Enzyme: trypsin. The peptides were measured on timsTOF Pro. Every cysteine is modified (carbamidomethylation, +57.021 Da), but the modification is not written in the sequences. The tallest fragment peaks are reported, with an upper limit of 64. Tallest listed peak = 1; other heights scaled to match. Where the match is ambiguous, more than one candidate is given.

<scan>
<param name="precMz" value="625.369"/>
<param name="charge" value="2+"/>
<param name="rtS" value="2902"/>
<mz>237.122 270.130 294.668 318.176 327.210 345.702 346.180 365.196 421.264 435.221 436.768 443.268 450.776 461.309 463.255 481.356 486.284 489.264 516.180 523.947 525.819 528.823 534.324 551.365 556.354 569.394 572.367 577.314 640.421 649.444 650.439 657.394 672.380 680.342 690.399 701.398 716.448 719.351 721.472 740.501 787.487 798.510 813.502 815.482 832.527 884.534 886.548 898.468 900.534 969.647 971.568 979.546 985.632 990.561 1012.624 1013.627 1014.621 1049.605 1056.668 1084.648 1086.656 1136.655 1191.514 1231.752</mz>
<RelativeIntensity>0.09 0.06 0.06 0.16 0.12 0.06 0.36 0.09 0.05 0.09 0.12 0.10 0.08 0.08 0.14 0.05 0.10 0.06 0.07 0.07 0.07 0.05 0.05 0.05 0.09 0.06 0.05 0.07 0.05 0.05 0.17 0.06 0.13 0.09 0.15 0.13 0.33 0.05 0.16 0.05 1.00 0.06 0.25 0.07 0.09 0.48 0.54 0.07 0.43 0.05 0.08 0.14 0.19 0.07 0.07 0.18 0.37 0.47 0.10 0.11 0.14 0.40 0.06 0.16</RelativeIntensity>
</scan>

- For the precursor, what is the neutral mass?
  1248.723 Da; that is (m/z − 1.00728) times 2.

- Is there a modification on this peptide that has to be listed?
  Modifications to report: none.

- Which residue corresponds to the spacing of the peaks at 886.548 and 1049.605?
  The residue mass of tyrosine (Y) is 163.063, which matches the gap of 163.057.

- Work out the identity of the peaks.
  {"y2": 237.122, "b6(2+)": 345.702, "b3-H2O": 346.180, "b8(2+)": 450.776, "b4": 463.255, "b10-NH3(2+)": 534.324, "b6-H2O": 672.380, "b6": 690.399, "y6": 716.448, "y7": 787.487, "y8": 886.548, "b8": 900.534, "b9": 1013.627, "y9": 1049.605, "a10": 1056.668, "b10": 1084.648, "y10": 1136.655}

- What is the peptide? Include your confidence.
  LSYVARPILAF [99%]

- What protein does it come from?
  Methyltransferase domain-containing protein (SAMN05444388_101144, A0A1M6RNV2), residues 20 to 30 (shared; other genes: 1).

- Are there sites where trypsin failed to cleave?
  No.